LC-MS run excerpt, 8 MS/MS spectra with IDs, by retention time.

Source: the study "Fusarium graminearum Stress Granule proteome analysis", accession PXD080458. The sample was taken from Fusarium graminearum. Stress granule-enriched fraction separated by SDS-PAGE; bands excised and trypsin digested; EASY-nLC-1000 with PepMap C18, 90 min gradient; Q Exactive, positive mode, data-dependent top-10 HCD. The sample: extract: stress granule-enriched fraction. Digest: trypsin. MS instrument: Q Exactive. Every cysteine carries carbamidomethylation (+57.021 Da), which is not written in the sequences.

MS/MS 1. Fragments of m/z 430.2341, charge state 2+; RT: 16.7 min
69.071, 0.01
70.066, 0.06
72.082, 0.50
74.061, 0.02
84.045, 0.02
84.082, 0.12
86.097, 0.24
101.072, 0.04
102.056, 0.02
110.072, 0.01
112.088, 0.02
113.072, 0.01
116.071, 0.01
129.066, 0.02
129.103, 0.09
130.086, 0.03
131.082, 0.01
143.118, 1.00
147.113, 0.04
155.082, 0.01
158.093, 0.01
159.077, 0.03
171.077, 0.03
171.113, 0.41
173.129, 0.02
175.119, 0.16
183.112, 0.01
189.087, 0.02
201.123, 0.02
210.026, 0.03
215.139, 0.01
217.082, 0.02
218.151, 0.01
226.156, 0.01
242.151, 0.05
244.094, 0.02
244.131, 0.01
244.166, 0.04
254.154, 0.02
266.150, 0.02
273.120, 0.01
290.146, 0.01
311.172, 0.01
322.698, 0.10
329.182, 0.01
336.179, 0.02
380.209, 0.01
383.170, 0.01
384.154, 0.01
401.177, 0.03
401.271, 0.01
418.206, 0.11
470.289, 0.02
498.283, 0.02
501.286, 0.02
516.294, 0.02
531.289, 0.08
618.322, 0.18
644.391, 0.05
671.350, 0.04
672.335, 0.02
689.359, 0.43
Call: AVASIQDR
Estimated probability: 0.99
Elemental formula: C35H62N12O13; Precursor error: -2.7 ppm; Share of listed intensity explained: 79%; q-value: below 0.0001; Species: Gibberella zeae; Order not shown by the fragments: A1-V2
Labelled peaks: a2 (143.118) | imm. V (72.082) | y6 (689.359) | b2 (171.113) | imm. L/I (86.097) | y5 (618.322) | y1 (175.119) | y3 (418.206) | y4 (531.289) | b3 (242.151) | y6-H2O (671.350) | imm. Q (101.072) | y3-NH3 (401.177) | internal-AS (159.077) | internal-SI-CO (173.129) | internal-SI (201.123) | y6-NH3 (672.335) | imm. Q-NH3 (84.045) | y4++ (266.150) | internal-QD (244.094) | y6-H2O++ (336.179) | imm. R-NH3 (112.088) | y2 (290.146) | b4-H2O (311.172) | y1-NH3 (158.093) | internal-AS-CO (131.082) | b4 (329.182) | y2-NH3 (273.120) | internal-SI-H2O (183.112)

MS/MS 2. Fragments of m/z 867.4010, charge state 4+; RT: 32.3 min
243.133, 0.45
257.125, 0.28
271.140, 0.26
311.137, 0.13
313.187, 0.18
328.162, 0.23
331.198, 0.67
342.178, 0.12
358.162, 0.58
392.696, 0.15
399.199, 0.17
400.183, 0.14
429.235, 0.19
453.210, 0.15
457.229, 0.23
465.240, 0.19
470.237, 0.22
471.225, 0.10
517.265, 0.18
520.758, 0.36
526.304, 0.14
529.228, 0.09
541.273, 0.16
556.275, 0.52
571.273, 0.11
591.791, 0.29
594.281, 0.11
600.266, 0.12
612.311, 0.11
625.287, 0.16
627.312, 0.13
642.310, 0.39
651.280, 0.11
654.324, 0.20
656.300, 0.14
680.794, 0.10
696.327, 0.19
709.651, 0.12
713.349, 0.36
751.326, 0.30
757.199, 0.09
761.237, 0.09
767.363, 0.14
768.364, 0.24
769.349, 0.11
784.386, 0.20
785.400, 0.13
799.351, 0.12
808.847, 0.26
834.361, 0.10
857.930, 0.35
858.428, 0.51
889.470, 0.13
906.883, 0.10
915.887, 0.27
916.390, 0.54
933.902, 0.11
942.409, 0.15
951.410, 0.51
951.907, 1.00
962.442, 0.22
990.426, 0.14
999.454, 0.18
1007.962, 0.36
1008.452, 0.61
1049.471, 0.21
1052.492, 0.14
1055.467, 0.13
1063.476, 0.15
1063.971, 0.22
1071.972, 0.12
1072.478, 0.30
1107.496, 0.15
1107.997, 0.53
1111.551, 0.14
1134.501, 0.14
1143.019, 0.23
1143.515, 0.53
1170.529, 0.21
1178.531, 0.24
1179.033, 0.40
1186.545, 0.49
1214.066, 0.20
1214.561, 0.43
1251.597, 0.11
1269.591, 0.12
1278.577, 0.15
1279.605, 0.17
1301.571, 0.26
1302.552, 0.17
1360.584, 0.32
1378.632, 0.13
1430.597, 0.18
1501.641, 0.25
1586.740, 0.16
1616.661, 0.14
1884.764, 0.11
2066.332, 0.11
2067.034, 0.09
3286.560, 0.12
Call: IEDVNAAAQQAAAAQLASQNAEDHSGHNHGEPSK
Estimated probability: 0.99
Elemental formula: C141H220N48O55; Precursor error: -4.2 ppm; Share of listed intensity explained: 63%; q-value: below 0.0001; Species: Gibberella zeae; Order not shown by the fragments: I1-E2, S18-N20, G30-E31, P32-K34
Labelled peaks: y18++ isotope (951.907) | y3 (331.198) | b3 (358.162) | y17++ isotope (916.390) | y22++ isotope (1143.515) | y18++ (951.410) | y11 (1186.545) | b2 (243.133) | y24++ isotope (1214.561) | y23++ isotope (1179.033) | b6 (642.310) | b7 (713.349) | y19++ (1007.962) | y14++ (751.326) | y20++ isotope (1072.478) | internal-QQ (257.125) | y17++ (915.887) | internal-AAQ (271.140) | y12 (1301.571) | y14 (1501.641) | y7 (768.364) | y23++ (1178.531) | internal-AQQ (328.162) | b4 (457.229) | y22++ (1143.019) | y9 (962.442) | y20-NH3++ isotope (1063.971) | y10 (1049.471) | y6 (654.324) | y24++ (1214.066) | b8 (784.386) | a4 (429.235) | b7-NH3 (696.327) | y19-NH3++ (999.454) | y3-H2O (313.187) | y13 (1430.597) | y5 (517.265) | internal-AAQQ (399.199) | b6-NH3 (625.287) | y8++ (453.210) | y20-NH3++ (1063.476) | y18-H2O++ (942.409) | y21++ (1107.496) | y22-NH3++ (1134.501) | internal-DVNA (400.183) | b11 (1111.551) | b8-NH3 (767.363) | y20++ (1071.972) | internal-AAAQ (342.178) | y15-H2O++ (799.351) | y25-NH3++ (1269.591) | b5 (571.273) | y12++ (651.280) | y18-NH3 (1884.764) | y17-H2O++ (906.883)

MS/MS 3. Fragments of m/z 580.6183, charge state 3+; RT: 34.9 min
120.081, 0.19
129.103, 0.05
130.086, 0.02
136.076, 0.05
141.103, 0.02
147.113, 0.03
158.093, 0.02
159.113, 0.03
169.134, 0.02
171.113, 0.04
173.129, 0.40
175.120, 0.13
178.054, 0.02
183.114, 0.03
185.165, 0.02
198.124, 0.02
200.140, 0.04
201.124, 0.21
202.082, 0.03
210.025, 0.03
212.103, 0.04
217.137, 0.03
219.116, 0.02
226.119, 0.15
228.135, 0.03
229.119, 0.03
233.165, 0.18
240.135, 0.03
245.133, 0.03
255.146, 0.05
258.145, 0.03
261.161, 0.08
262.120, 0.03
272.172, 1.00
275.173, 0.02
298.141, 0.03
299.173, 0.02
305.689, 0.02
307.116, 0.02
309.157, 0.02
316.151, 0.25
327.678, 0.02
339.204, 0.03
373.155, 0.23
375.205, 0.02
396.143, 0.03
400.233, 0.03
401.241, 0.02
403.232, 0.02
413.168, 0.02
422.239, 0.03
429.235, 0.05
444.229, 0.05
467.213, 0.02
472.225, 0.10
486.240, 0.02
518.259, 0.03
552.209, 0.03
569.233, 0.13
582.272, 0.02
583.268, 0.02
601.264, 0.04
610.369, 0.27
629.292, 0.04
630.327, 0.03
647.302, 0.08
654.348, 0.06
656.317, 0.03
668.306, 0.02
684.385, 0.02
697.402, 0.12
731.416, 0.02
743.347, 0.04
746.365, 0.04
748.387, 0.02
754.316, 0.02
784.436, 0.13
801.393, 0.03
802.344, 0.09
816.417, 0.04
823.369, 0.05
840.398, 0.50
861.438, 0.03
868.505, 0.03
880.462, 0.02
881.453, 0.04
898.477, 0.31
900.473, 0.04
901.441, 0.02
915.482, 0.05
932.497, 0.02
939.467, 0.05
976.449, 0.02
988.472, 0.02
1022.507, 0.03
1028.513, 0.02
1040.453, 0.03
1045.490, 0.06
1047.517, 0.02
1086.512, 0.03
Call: SLDLPQM[Oxidation]VPNNQDPR
Estimated probability: 0.99
Elemental formula: C72H118N22O26S; Precursor error: +1.3 ppm; Share of listed intensity explained: 54%; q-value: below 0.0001; Species: Gibberella zeae; Order not shown by the fragments: S1-L2, P5-Q6, N10-D13
Labelled peaks: y2 (272.172) | y7 (840.398) | a2 (173.129) | b3 (316.151) | internal-PQM[Oxidation] (373.155) | b2 (201.124) | internal-PQ (226.119) | y1 (175.120) | internal-PNNQD (569.233) | internal-PQM[Oxidation]V (472.225) | y11-H2O++ (647.302) | b6 (654.348) | y7-NH3 (823.369) | y2-NH3 (255.146) | b4 (429.235) | y8 (939.467) | internal-PN (212.103) | y6 (743.347) | internal-LD (229.119) | y11++ (656.317) | y9 (1086.512) | internal-LPQ (339.204) | y9-CH4SO (1022.507) | b3-H2O (298.141) | b2-H2O (183.114) | internal-LPQM[Oxidation] (486.240) | a4 (401.241) | internal-PQ-CO (198.124) | y1-NH3 (158.093)

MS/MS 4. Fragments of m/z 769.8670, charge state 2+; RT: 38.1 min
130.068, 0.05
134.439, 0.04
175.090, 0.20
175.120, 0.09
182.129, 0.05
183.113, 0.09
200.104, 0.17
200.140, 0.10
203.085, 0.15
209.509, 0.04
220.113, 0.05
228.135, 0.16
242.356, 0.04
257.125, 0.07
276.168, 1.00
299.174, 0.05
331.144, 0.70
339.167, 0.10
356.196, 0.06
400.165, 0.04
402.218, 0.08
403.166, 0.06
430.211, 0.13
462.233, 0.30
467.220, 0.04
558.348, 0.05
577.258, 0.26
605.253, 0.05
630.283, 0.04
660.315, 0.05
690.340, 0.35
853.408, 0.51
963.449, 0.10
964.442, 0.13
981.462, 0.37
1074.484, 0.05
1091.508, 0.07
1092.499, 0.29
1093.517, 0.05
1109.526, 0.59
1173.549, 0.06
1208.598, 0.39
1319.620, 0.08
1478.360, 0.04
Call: MAQVQQYLDADTR
Estimated probability: 0.99
Elemental formula: C64H103N19O23S; Precursor error: -0.0 ppm; Share of listed intensity explained: 87%; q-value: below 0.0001; Species: Gibberella zeae; Order not shown by the fragments: M1-A2, A10-D11
Labelled peaks: y2 (276.168) | b3 (331.144) | y9 (1109.526) | y7 (853.408) | y10 (1208.598) | y8 (981.462) | y6 (690.340) | y4 (462.233) | y9-NH3 (1092.499) | y5 (577.258) | a2 (175.090) | internal-AQ (200.104) | internal-QV (228.135) | b2 (203.085) | y8-NH3 (964.442) | b4 (430.211) | y8-H2O (963.449) | internal-QV-CO (200.140) | y1 (175.120) | a4 (402.218) | y11-NH3 (1319.620) | y9-H2O (1091.508) | internal-QQ (257.125) | internal-QVQ (356.196) | internal-AQV (299.174) | y11-NH3++ (660.315)

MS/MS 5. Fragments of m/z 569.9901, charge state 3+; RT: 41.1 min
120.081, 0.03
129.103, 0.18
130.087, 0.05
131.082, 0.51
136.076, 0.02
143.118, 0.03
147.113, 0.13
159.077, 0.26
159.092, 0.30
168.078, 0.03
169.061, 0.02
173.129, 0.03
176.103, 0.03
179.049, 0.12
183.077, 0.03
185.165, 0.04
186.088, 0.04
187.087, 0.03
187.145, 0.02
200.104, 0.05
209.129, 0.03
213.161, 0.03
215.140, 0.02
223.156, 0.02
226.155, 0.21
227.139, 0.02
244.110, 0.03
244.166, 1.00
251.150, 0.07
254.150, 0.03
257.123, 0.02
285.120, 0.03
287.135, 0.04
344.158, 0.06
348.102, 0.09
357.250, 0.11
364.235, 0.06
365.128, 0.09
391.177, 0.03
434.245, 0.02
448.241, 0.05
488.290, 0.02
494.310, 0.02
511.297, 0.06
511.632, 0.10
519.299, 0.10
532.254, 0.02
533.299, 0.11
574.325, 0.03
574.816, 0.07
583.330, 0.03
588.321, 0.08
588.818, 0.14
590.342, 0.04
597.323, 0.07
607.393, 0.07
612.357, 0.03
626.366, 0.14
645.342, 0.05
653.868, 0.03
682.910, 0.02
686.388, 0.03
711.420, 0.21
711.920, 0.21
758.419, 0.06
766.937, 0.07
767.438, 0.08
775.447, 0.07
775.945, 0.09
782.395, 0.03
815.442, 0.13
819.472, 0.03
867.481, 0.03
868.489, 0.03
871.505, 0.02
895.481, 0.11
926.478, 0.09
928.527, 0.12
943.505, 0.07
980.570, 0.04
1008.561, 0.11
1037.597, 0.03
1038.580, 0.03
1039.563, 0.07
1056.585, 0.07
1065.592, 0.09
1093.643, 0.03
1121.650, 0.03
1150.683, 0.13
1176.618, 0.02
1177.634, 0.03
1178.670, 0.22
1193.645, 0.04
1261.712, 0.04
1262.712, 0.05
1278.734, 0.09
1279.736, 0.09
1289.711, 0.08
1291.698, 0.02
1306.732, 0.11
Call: SAQGILYRPDIHLPK
Estimated probability: 0.99
Elemental formula: C78H126N22O21; Precursor error: +1.0 ppm; Share of listed intensity explained: 46%; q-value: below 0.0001; Species: Gibberella zeae; Order not shown by the fragments: S1-A2, L6-Y7, P9-D10
Labelled peaks: y2 (244.166) | a2 (131.082) | b2 (159.077) | y12++ isotope (711.920) | y2-H2O (226.155) | y12++ (711.420) | y1-H2O (129.103) | y10++ (626.366) | y1 (147.113) | y3 (357.250) | y13++ isotope (775.945) | y13-NH3++ isotope (767.438) | y13++ (775.447) | y13-NH3++ (766.937) | y5 (607.393) | internal-IHL (364.235) | b4 (344.158) | y1-NH3 (130.087) | b3 (287.135) | y7 (819.472) | y2-NH3 (227.139) | imm. Y (136.076) | internal-AQG (257.123) | y11++ (682.910) | y8++ (488.290) | internal-YRPD (532.254) | y4 (494.310)

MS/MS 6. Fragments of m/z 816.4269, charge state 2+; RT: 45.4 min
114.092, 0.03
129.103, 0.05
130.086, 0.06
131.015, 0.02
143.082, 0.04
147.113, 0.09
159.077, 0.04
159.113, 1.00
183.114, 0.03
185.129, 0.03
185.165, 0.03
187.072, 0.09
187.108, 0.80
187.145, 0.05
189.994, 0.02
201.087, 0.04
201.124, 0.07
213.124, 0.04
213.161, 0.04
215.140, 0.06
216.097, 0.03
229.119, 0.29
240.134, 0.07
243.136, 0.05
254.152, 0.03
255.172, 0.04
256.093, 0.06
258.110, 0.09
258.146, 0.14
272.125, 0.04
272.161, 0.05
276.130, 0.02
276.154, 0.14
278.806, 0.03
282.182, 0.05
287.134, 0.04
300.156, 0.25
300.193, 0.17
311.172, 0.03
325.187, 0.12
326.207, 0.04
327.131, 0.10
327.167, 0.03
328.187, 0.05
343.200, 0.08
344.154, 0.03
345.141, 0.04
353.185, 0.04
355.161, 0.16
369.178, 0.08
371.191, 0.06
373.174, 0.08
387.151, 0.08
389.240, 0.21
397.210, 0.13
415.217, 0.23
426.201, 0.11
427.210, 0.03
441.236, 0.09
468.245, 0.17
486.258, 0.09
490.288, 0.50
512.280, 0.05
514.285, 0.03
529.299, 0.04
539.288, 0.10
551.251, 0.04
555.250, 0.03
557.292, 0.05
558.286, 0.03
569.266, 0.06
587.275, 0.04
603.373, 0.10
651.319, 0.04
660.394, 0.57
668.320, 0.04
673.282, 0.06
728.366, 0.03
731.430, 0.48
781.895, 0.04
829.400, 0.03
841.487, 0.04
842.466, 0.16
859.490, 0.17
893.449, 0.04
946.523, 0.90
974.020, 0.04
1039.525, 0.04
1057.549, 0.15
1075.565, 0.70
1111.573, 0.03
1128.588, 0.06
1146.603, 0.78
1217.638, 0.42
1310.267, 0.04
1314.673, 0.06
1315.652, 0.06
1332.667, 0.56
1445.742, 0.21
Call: SVLDAAESQAGLTLEK
Estimated probability: 0.99
Elemental formula: C69H118N18O27; Precursor error: -1.3 ppm; Share of listed intensity explained: 85%; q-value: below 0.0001; Order not shown by the fragments: S1-V2
Labelled peaks: a2 (159.113) | y9 (946.523) | b2 (187.108) | y11 (1146.603) | y10 (1075.565) | y6 (660.394) | y13 (1332.667) | y4 (490.288) | y7 (731.430) | y12 (1217.638) | internal-LD (229.119) | internal-LDA (300.156) | b4 (415.217) | y3 (389.240) | y14 (1445.742) | b5-H2O (468.245) | b3 (300.193) | y8 (859.490) | y8-NH3 (842.466) | y10-H2O (1057.549) | y2 (276.154) | y2-H2O (258.146) | b4-H2O (397.210) | internal-ESQ-H2O (327.131) | y5 (603.373) | b6-H2O (539.288) | internal-DAA (258.110) | b5 (486.258) | y1 (147.113) | internal-DA (187.072) | internal-AGLT (343.200) | internal-DAAE (387.151) | internal-LD-CO (201.124) | y13-NH3 (1315.652) | internal-LDAA (371.191) | y11-H2O (1128.588) | internal-LT (215.140) | y1-NH3 (130.086) | internal-LT-CO (187.145) | y1-H2O (129.103) | b3-H2O (282.182) | internal-GLT (272.161) | internal-LE (243.136) | internal-VLD (328.187) | b6 (557.292) | internal-AAE (272.125) | internal-AA (143.082) | internal-AE (201.087) | internal-ESQ (345.141) | internal-DA-CO (159.077) | y8-H2O (841.487) | internal-SQA (287.134) | b7-H2O (668.320) | a6 (529.299) | internal-VL (213.161) | internal-GLT-H2O (254.152) | internal-VL-CO (185.165) | internal-SQ (216.097)

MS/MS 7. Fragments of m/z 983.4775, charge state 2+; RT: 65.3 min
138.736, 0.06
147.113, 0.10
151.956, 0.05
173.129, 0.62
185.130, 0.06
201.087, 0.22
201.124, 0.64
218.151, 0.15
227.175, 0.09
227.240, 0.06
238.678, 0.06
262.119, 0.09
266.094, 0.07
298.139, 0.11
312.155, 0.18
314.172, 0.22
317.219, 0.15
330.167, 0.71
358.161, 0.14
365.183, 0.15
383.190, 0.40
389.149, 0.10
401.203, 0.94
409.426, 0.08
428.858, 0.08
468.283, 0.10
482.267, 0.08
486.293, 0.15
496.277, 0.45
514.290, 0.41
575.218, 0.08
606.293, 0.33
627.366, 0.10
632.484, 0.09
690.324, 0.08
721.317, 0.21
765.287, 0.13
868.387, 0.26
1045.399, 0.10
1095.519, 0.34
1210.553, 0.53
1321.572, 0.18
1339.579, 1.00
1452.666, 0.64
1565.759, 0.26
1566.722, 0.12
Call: SLEALIEDINFDCEVAK
Estimated probability: 0.99
Elemental formula: C85H136N20O31S; Precursor error: +0.2 ppm; Share of listed intensity explained: 86%; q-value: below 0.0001; Species: Gibberella zeae; Order not shown by the fragments: S1-L2, I9-N10, C13-E14
Labelled peaks: y11 (1339.579) | b4 (401.203) | b3 (330.167) | b2 (201.124) | y12 (1452.666) | a2 (173.129) | y10 (1210.553) | b5-H2O (496.277) | b5 (514.290) | b4-H2O (383.190) | y9 (1095.519) | y5 (606.293) | y7 (868.387) | y13 (1565.759) | internal-EA (201.087) | internal-LEA (314.172) | y6 (721.317) | b3-H2O (312.155) | y11-H2O (1321.572) | y3 (317.219) | y2 (218.151) | a5 (486.293) | internal-IED (358.161) | b6 (627.366) | y1 (147.113) | internal-CEV (389.149) | internal-NF (262.119) | internal-LI (227.175) | internal-AL (185.130)

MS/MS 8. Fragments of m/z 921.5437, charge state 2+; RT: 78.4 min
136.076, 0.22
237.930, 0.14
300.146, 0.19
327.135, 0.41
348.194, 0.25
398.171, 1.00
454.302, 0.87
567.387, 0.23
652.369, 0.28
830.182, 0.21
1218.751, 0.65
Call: YYALIPDVLNILPPIK
Estimated probability: 0.90
Elemental formula: C91H144N18O22; Precursor error: +1.4 ppm; Share of listed intensity explained: 88%; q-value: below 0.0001; Species: Gibberella zeae; Order not shown by the fragments: P6-I11, P13-K16
Labelled peaks: b3 (398.171) | y4 (454.302) | y11 (1218.751) | b2 (327.135) | internal-PDVLNI (652.369) | internal-YAL (348.194) | y5 (567.387) | imm. Y (136.076)